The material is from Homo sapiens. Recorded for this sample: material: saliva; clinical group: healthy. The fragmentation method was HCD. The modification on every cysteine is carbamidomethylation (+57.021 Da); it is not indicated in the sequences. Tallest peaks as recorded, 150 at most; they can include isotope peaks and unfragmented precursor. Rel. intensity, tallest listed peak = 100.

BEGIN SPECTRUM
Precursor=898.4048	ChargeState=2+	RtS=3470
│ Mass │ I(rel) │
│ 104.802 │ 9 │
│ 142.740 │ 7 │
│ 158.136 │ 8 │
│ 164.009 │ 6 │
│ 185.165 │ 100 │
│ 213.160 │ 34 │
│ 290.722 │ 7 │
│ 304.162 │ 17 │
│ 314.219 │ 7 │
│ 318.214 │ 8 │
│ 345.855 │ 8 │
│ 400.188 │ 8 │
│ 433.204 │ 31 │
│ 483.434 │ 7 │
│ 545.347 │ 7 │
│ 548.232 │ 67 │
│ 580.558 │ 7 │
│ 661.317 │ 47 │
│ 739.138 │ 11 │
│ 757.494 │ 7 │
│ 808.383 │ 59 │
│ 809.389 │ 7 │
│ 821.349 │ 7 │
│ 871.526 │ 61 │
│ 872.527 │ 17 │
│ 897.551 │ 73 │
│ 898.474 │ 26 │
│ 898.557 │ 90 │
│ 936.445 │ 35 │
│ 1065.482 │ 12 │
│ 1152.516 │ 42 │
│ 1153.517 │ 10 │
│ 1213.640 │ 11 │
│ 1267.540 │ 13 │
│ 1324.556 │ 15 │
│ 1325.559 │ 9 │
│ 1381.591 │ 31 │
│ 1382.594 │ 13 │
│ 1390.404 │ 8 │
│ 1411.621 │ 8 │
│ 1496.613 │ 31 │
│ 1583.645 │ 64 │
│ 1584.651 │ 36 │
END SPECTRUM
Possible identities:
#1 VISDGGDSEQFIDEER, 65%
#2 VISDGGDSEQFLDEER, 30%
Measured neutral mass: 1794.795 Da
Interpreted peaks (first sequence): 304.162 y2, 433.204 y3, 548.232 y4, 661.317 y5, 808.383 y6, 936.445 y7, 1065.482 y8, 1152.516 y9, 1267.540 y10, 1324.556 y11, 1381.591 y12, 1496.613 y13, 1583.645 y14, 213.160 b2, 185.165 a2, 809.389 y6 M+1, 1153.517 y9 M+1, 1325.559 y11 M+1, 1382.594 y12 M+1, 1584.651 y14 M+1